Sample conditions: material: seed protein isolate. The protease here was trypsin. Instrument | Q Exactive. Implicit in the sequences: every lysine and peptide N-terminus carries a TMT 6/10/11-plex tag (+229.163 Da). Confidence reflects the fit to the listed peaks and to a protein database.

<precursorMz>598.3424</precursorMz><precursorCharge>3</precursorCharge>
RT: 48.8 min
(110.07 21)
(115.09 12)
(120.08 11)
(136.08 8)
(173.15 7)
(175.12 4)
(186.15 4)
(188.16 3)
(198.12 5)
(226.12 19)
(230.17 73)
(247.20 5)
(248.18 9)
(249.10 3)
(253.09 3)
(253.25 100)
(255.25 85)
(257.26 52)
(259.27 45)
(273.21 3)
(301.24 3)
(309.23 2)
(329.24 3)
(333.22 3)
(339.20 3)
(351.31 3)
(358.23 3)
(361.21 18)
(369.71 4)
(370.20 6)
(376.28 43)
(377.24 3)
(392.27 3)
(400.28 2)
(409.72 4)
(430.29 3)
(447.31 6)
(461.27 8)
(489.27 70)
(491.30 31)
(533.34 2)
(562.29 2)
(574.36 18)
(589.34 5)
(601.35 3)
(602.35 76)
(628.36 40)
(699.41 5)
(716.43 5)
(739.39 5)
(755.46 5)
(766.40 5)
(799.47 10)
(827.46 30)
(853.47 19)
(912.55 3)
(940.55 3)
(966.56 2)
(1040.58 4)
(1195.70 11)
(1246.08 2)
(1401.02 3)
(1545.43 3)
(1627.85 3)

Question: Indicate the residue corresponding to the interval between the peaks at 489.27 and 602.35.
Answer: The difference is 113.08, which corresponds to leucine or isoleucine (L/I), residue mass 113.08.

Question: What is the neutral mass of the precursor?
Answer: A neutral mass of 1792.005 Da follows from (m/z − 1.00728) × 3.

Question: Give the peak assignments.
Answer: y1 +K (376.28), y2 +D (491.30), y3 +H (628.36), y5 +PQ (853.47), y6 +L (966.56), b1 +M (361.21), b2 +Q (489.27), b3 +L (602.35), b4 +P (699.41), b5 +Q (827.46), b6 +L (940.55), y4-NH3 (739.39), y4-H2O 2+ (369.71), y4-NH3 2+ (370.20), a1 (333.22), a2 (461.27), a3 (574.36), a5 (799.47), int PQ-CO (198.12), int PQ (226.12), int HD (253.09), int QLP (339.20), Imm-H (110.07), tag ion (230.17)

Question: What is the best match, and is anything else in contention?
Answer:
- MQLPQLPQHDK	0.99

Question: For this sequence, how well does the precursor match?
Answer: The m/z should be 598.3430 in theory, so the error is -1.0 ppm.

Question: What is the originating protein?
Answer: Glycosyltransferase (KIW84_073258, A0A9D4ZWD0, Pisum sativum), residues 183 to 193.

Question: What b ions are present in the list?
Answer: b1, b2, b3, b4, b5 and b6.